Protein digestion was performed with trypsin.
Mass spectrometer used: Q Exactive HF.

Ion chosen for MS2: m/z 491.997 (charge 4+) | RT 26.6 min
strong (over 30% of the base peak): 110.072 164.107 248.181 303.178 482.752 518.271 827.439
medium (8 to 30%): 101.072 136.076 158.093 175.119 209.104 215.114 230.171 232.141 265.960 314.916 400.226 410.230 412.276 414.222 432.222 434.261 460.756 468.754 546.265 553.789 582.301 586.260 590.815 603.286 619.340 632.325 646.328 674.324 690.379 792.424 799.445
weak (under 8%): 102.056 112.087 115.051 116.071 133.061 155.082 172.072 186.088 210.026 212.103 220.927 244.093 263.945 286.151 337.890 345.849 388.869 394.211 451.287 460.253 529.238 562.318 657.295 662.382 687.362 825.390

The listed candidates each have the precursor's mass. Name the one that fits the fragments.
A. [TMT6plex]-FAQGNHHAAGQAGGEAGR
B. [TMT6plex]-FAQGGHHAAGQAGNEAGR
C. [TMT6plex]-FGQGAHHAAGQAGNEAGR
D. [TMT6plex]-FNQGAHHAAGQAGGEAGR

[TMT6plex]-FGQGAHHAAGQAGNEAGR, listed as C.

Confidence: 0.99
Assignments:
110.072	Imm-H
518.271	b8²⁺
827.439	b6
482.752	b7²⁺
303.178	y3
603.286	y6
553.789	b9²⁺
230.171	tag ion
432.222	y4
175.119	y1
232.141	y2
690.379	b5
582.301	b10²⁺
101.072	Imm-Q
158.093	y1-NH3
414.222	b6²⁺
586.260	y6-NH3
799.445	a6
646.328	b11²⁺
546.265	y5
674.324	y7
215.114	y2-NH3
209.104	AH internal
619.340	b4
434.261	b2
662.382	a5
172.072	GN internal
529.238	y5-NH3
657.295	y7-NH3
102.056	Imm-E
112.087	Imm-R-NH3
286.151	y3-NH3
244.093	NE internal
562.318	b3
345.849	b8³⁺
186.088	GQ internal